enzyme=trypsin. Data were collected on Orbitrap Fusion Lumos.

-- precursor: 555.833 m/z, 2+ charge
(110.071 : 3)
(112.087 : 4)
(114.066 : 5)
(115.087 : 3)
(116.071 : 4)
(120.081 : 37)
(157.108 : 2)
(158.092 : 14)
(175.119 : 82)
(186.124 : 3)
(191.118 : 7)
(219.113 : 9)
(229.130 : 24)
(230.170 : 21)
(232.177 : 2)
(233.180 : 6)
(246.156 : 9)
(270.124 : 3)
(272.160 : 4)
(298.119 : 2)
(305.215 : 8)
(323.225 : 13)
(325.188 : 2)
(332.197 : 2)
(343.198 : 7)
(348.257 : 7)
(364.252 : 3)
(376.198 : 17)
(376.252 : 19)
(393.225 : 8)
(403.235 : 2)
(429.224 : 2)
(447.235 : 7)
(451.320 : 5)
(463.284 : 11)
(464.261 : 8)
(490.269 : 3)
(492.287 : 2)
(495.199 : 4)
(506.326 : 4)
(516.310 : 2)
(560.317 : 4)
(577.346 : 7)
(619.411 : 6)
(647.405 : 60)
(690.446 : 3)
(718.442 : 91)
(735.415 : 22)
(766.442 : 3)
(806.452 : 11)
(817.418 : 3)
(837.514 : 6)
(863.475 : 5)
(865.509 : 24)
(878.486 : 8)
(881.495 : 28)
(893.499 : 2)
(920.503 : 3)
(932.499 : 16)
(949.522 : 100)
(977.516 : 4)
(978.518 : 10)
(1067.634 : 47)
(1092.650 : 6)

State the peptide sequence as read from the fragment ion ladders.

Neutral precursor mass: 1109.651 Da, from m/z 555.833 at charge 2+.

y series from the C-terminal end, starting value H2O + H+ (19.018):
y1 175.119: +156.101 = R
y2 246.156: +71.037 = A
y3 393.225: +147.069 = F
y4 464.261: +71.036 = A
y5 577.346: +113.085 = L/I
y7 735.415: +158.069 = a mass that would fit A + S, or G + T
Subtracting the last y ion from MH+: 375.24 = A with the terminal +304.21

b series, read from the N-terminus, starting from a proton (1.007):
b1 376.252: +375.245 = A with the terminal +304.21
b2 463.284: +87.032 = S
b4 647.405: +184.121 = a mass that would fit A + L/I
b5 718.442: +71.037 = A
b6 865.509: +147.067 = F
From: last b ion; to: whole peptide (MH+ - H2O); difference: 227.14 = a mass that would fit A + R, or L/I + N, or Q + V

b 463.284 plus y 577.346 differs from the neutral mass plus two protons by 71.04 = A

Calculated mass 1109.652 Da; matched peptide [TMTpro]-ASALAFAR. The mass differences alone cannot distinguish L from I.

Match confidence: secure
Fragment matches:
| m/z | ion |
|---|---|
| 718.442 | b5 |
| 175.119 | y1 |
| 647.405 | b4 |
| 120.081 | imm(F) |
| 229.130 | y2-NH3 |
| 865.509 | b6 |
| 735.415 | y7 |
| 376.252 | b1 |
| 376.198 | y3-NH3 |
| 158.092 | y1-NH3 |
| 463.284 | b2 |
| 219.113 | int AF |
| 246.156 | y2 |
| 305.215 | whole tag |
| 464.261 | y4 |
| 393.225 | y3 |
| 343.198 | int SALA |
| 348.257 | a1 |
| 577.346 | y5 |
| 191.118 | int AF-CO |
| 447.235 | y4-NH3 |
| 619.411 | a4 |
| 837.514 | a6 |
| 506.326 | a3 |
| 112.087 | imm(R-NH3) |
| 272.160 | int SAL |
| 560.317 | y5-NH3 |
| 690.446 | a5 |
| 157.108 | y1-H2O |
| 332.197 | int LAF |
| 516.310 | b3-H2O |
| 403.235 | int ALAF |